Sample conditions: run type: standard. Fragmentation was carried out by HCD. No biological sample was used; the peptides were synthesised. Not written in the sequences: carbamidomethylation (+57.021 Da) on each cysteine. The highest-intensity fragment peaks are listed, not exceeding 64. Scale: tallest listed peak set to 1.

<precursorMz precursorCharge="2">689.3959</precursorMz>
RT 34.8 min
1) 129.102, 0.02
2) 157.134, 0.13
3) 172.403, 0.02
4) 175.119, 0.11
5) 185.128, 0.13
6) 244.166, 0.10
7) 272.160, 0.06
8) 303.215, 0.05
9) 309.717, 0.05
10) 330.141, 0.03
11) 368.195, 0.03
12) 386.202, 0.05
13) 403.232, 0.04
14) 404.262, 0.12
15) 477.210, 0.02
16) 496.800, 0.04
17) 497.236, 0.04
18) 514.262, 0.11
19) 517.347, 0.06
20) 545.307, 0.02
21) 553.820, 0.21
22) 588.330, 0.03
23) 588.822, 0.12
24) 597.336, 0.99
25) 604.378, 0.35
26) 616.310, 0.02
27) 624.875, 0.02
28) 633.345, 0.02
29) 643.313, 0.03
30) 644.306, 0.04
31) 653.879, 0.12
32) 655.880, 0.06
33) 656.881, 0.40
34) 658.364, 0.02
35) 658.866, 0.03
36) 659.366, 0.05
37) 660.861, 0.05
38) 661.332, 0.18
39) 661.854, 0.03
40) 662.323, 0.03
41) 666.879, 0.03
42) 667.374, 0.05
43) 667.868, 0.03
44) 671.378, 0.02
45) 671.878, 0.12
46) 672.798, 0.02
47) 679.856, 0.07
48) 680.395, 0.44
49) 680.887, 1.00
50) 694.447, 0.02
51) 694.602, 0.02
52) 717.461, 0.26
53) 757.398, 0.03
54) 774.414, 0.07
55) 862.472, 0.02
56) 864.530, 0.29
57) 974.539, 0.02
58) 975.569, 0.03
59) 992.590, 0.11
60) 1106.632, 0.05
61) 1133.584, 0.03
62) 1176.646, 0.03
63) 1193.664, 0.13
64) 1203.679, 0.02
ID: ALSNQFISLTKR (almost certain, 99%)
Molecular formula: C61H104N18O18; Mass error: -0.3 ppm; Intensity explained: 80%; Stretches of unproven order: none
Peak annotations:
  680.89 precursor-NH3²⁺
  597.34 y10²⁺
  680.40 precursor-H2O²⁺
  604.38 y5
  864.53 y7
  717.46 y6
  553.82 y9²⁺
  661.33 b6
  1193.66 y10
  185.13 b2
  157.13 a2
  653.88 y11²⁺
  404.26 y3
  588.82 y10-NH3²⁺
  514.26 b5
  992.59 y8
  175.12 y1
  244.17 a3
  774.41 b7
  517.35 y4
  272.16 b3
  303.22 y2
  1106.63 y9
  386.20 b4
  644.31 b6-NH3
  497.24 b5-NH3
  496.80 y8²⁺
  588.33 y10-H2O²⁺
  368.20 b4-H2O
  330.14 internal SNQ
  975.57 y8-NH3
  1176.65 y10-NH3
  974.54 b9
  545.31 y9-NH3²⁺
  1203.68 b11
  477.21 internal SNQF